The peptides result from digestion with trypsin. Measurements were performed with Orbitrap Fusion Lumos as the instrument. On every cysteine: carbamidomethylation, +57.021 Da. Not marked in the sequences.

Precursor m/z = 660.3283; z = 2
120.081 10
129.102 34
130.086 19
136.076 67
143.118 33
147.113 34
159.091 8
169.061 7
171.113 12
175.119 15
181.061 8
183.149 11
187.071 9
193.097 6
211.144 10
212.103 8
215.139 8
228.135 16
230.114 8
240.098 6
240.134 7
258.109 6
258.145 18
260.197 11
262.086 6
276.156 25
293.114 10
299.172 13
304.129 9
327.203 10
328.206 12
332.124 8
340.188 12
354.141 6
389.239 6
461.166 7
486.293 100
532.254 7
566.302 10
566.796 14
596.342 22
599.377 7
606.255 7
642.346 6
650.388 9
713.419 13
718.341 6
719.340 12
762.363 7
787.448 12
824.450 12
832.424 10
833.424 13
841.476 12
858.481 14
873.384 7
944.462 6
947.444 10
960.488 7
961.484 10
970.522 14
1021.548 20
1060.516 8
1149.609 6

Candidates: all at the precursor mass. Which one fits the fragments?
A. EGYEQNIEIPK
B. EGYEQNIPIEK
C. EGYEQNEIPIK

Best fit: B
Matched b and y ion counts: 7 for A, 9 for B and 7 for C.

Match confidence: 0.99
Peak labels: 486.293: y4 | 136.076: imm(Y) | 147.113: y1 | 129.102: y1-H2O | 276.156: y2 | 130.086: y1-NH3 | 258.145: y2-H2O | 228.135: internal NI | 970.522: y8 | 713.419: y6 | 841.476: y7 | 824.450: y7-NH3 | 340.188: internal PIE | 183.149: internal IP-CO | 211.144: internal IP | 293.114: internal YE | 187.071: b2 | 332.124: b3-H2O | 230.114: internal EQ-CO | 461.166: b4-H2O | 599.377: y5 | 169.061: b2-H2O | 389.239: y3 | 240.098: internal EQ-H2O | 258.109: internal EQ